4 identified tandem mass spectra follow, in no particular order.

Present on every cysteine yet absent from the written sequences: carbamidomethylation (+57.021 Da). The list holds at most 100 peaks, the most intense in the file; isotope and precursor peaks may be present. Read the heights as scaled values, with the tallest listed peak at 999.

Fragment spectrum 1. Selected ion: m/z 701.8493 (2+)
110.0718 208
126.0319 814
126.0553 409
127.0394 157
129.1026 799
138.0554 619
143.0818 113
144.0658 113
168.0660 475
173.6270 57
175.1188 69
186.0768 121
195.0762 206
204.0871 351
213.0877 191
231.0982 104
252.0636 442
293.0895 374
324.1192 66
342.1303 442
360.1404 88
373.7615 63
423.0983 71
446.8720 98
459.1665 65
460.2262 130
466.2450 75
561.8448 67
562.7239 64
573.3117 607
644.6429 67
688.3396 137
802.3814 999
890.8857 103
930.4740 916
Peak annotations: y1 at 175.1188 | y4 at 460.2262 | y5 at 573.3117 | y6 at 688.3396 | y7 at 802.3814 | y8 at 930.4740 | b2 at 231.0982 | b3 at 360.1404 | b2-H2O at 213.0877 | b3-H2O at 342.1303
Candidates:
- ETEIKNDIGNNR | very high, 99%
Formula: C56H95N19O23
Error: -0.6 ppm
Taxon: Exaiptasia diaphana

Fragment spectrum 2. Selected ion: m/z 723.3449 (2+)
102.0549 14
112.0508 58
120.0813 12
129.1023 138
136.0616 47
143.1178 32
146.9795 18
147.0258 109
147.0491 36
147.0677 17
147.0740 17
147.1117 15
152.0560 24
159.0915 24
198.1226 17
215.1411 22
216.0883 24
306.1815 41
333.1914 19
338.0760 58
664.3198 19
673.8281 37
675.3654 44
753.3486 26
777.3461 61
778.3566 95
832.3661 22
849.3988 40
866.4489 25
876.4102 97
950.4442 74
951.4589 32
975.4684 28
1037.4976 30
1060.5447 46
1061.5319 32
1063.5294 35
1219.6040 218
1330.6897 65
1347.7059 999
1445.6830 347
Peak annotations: y1 at 147.1117 | y2 at 333.1914 | y6 at 753.3486 | y7 at 866.4489 | y9 at 1037.4976 | y1-H2O at 129.1023 | y7-NH3 at 849.3988 | y11-H3PO4 at 1219.6040 | b2-H3PO4 at 198.1226 | Imm-F at 120.0813 | Imm-W at 159.0915
Candidates:
- KS(ph)IGNLFSDAWK | high, 90%
Formula: C63H97N16O21P
Error: +0.0 ppm
Taxon: Exaiptasia diaphana

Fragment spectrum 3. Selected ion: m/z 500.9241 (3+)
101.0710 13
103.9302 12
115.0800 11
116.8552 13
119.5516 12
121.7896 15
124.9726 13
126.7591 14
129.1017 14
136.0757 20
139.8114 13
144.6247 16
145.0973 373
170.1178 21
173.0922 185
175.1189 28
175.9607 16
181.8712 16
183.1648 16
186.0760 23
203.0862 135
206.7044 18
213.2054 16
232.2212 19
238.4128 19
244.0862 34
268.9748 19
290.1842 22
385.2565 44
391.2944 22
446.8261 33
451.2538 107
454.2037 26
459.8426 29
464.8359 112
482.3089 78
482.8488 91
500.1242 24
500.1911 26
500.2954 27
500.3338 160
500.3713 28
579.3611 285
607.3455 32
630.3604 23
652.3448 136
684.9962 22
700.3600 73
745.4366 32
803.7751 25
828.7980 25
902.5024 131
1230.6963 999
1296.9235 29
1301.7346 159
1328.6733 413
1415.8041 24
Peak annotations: y1 at 175.1189 | y3 at 385.2565 | y4 at 482.3089 | y5 at 579.3611 | y5++ at 290.1842 | y11 at 1328.6733 | y12++ at 700.3600 | b2 at 173.0922 | y7-H3PO4 at 745.4366 | y11-H3PO4 at 1230.6963 | y12-H3PO4 at 1301.7346 | a2 at 145.0973
Candidates:
- TASERLPS(ph)PPPLR | very high, 98%
Formula: C62H106N19O22P
Error: +0.5 ppm

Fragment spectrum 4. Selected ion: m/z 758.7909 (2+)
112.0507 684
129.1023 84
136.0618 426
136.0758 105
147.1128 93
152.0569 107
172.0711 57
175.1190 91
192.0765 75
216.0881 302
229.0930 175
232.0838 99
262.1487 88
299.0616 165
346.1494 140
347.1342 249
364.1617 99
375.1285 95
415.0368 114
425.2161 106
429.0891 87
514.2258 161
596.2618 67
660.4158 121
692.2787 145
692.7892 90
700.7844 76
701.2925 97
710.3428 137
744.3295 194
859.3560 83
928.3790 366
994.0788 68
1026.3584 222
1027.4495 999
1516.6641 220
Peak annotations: y1 at 175.1190 | y2 at 262.1487 | y3 at 425.2161 | y6 at 744.3295 | y7 at 859.3560 | y8 at 1026.3584 | b2 at 172.0711 | b3 at 229.0930 | y8-H3PO4 at 928.3790 | y9-H3PO4 at 1027.4495 | y9-H3PO4++ at 514.2258 | b4-NH3 at 375.1285 | Imm-Y at 136.0758
Candidates:
- GNGYVS(ph)DGDFYSR | very high, 99%
Formula: C62H86N17O26P
Error: +0.3 ppm
Taxon: Exaiptasia diaphana

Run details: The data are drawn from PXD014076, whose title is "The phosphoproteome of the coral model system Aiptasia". Organism: Exaiptasia diaphana. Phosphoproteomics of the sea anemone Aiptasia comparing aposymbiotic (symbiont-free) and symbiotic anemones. The protease here was trypsin. The peak lists were processed by MaxQuant, which moves fragments of known charge to their 1+ m/z.